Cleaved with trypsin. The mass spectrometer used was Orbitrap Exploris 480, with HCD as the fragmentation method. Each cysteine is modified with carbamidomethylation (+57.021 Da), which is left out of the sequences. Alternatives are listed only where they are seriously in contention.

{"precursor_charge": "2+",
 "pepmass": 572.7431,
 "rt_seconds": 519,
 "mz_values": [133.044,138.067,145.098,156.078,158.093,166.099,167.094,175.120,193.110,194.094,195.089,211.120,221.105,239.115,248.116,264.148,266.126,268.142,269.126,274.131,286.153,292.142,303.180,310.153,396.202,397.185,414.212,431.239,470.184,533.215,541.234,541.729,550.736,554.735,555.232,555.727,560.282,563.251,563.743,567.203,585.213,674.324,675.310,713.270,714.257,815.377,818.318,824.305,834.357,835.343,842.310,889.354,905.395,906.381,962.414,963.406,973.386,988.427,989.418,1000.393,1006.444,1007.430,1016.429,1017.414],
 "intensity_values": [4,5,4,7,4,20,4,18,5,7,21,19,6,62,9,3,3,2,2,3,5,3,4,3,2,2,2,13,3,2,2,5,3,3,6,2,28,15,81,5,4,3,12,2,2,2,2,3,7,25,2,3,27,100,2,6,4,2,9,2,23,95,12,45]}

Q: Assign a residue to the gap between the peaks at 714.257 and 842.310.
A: Difference 128.053, in line with glutamine (Q) (residue mass 128.059).

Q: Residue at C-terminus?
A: It is arginine (R).

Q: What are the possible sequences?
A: HTACN(deam)EQQR (prob. 99%)

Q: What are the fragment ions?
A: 133.044 imm C(cam), 158.093 y1-NH3, 175.120 y1, 211.120 a2, 221.105 b2-H2O, 239.115 b2, 286.153 y2-NH3, 292.142 b3-H2O, 303.180 y2, 310.153 b3, 414.212 y3-NH3, 431.239 y3, 470.184 b4, 560.282 y4, 563.743 prec-H2O 2+, 567.203 b5-H2O, 585.213 b5, 675.310 y5, 714.257 b6, 818.318 y6-NH3, 824.305 b7-H2O, 835.343 y6, 842.310 b7, 889.354 y7-NH3, 906.381 y7, 989.418 y8-H2O, 1007.430 y8